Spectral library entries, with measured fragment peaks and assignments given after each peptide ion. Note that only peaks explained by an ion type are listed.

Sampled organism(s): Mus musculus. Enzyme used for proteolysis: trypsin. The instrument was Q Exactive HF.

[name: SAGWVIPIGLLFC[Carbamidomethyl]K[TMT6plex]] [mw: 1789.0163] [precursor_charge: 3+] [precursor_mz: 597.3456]
m/z | Int. | Ion
120.081 | 79 | imm F
133.043 | 5 | imm C(cam)
143.118 | 6 | internal IG-28
159.077 | 12 | b2
159.092 | 59 | imm W
171.113 | 7 | internal IG
183.149 | 58 | internal IP-28
211.144 | 24 | internal IP
213.160 | 3 | internal VI
216.098 | 8 | b3
216.113 | 21 | internal GW-28
230.170 | 63 | cleaved tag
244.108 | 44 | internal GW
260.144 | 2 | y2-17^2
268.166 | 50 | internal PIG
268.657 | 8 | y2^2
284.197 | 9 | internal IGL
286.155 | 2 | internal WV
315.145 | 6 | internal AGW
343.177 | 11 | internal GWV
374.182 | 17 | a4
376.276 | 83 | y1
381.249 | 22 | internal IPIG
384.166 | 10 | b4-18
402.177 | 18 | b4
414.214 | 3 | internal AGWV
473.251 | 9 | a5
483.235 | 9 | b5-18
494.333 | 3 | internal PIGLL
501.246 | 13 | b5
536.307 | 100 | y2
586.335 | 2 | a6
614.330 | 6 | b6
683.375 | 76 | y3
796.460 | 20 | y4
966.565 | 14 | y6
P(correct): 0.99